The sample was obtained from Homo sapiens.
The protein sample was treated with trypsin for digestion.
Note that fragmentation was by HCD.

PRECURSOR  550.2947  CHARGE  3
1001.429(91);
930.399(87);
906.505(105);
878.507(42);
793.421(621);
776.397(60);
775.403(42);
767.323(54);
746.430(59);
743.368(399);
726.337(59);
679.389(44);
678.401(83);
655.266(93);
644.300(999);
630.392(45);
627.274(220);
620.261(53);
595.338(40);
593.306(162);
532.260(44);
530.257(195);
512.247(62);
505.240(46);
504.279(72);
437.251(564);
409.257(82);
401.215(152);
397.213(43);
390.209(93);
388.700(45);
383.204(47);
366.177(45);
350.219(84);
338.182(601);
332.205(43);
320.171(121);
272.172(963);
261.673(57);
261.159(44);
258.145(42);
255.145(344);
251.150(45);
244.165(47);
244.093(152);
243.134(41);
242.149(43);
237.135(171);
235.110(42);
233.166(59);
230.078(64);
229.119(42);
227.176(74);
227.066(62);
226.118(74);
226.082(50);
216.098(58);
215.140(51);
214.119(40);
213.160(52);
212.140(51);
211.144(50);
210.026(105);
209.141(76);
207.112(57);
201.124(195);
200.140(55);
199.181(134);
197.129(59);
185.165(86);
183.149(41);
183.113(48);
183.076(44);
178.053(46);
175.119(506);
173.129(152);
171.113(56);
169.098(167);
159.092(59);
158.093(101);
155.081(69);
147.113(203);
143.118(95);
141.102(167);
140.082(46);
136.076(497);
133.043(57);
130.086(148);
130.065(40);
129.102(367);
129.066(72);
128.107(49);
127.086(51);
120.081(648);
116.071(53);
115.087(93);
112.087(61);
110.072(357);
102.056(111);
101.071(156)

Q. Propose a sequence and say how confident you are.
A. SIHVIQDLVNEEPR - high

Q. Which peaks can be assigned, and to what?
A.
y1: 175.119
y2: 272.172
y3: 401.215
y4: 530.257
y5: 644.300
y6: 743.368
b2: 201.124
b3: 338.182
b4: 437.251
b7: 793.421
b7++: 397.213
b8: 906.505
y1-NH3: 158.093
y2-NH3: 255.145
y3-H2O: 383.204
y4-H2O: 512.247
y5-NH3: 627.274
y6-NH3: 726.337
b2-H2O: 183.113
b3-H2O: 320.171
b7-H2O: 775.403
b7-NH3: 776.397
b7-NH3++: 388.700
a2: 173.129
a4: 409.257
a8: 878.507
internal VI-CO: 185.165
internal HV-CO: 209.141
internal VI: 213.160
internal VN: 214.119
internal QD-CO: 216.098
internal DL: 229.119
internal HV: 237.135
internal IQ: 242.149
internal QD: 244.093
internal IH: 251.150
internal IHV: 350.219
immonium Q: 101.071
immonium E: 102.056
immonium H: 110.072
immonium R-NH3: 112.087

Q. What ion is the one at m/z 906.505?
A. The ion b8 gives the peak at m/z 906.505; it corresponds to the first 8 residues (SIHVIQDL), charge 1+.

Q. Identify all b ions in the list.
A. b2, b3, b4, b7 and b8.

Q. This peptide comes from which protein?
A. Leucine-rich repeat-containing protein 51 (LRRC51, Q96E66), residues 22 to 35.